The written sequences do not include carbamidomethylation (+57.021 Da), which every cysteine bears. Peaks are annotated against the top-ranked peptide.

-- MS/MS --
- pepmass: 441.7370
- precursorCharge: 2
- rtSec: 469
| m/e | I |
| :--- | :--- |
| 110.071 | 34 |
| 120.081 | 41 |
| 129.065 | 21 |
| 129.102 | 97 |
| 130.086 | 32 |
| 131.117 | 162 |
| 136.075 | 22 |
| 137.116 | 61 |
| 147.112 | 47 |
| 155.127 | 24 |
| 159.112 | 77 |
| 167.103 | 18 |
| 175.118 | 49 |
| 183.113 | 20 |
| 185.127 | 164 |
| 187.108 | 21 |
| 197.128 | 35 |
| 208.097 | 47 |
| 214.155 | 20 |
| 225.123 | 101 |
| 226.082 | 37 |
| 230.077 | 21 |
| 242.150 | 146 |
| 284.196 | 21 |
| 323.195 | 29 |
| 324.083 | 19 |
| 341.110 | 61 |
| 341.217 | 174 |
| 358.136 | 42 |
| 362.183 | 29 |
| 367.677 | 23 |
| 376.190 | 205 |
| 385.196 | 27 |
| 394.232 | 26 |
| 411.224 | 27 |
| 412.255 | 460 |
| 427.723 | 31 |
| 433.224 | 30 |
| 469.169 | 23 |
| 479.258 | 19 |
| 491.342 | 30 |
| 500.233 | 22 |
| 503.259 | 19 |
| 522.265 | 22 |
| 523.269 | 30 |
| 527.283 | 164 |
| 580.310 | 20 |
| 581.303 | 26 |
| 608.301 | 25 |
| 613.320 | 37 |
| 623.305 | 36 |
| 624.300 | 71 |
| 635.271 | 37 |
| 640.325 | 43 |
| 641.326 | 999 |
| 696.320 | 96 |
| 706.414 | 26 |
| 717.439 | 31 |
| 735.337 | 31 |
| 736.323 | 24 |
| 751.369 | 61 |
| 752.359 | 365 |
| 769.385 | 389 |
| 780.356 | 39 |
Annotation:
y1	185.127
y2	284.196
y3	341.217
y4	412.255
y5	527.283
y6	641.326
y7	769.385
y7++	385.196
b2	242.150
y6-NH3	624.300
y7-H2O	751.369
y7-NH3	752.359
y7-H2O++	376.190
b2-NH3	225.123
a2	214.155
precursor-NH3++	433.224
int. AG	129.065
int. ND	230.077
int. QND	358.136
Call: IQNDAGVR[+10.0083]
ID confidence: secure, 99%
Mods: a heavy SILAC label on R8 | Mass error: -0.0 ppm | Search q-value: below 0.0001

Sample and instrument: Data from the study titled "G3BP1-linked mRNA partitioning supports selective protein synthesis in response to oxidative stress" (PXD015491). Sample: Homo sapiens. The sample: strain: PC-3; material: cells; extract: streptavidin pull-down of APEX-biotinylated proteins; silac mix: light empty-vector APEX control and heavy APEX-G3BP1. Cleaved with trypsin. The peptide ions were fragmented by HCD; the mass spectrometer was Orbitrap Fusion Lumos.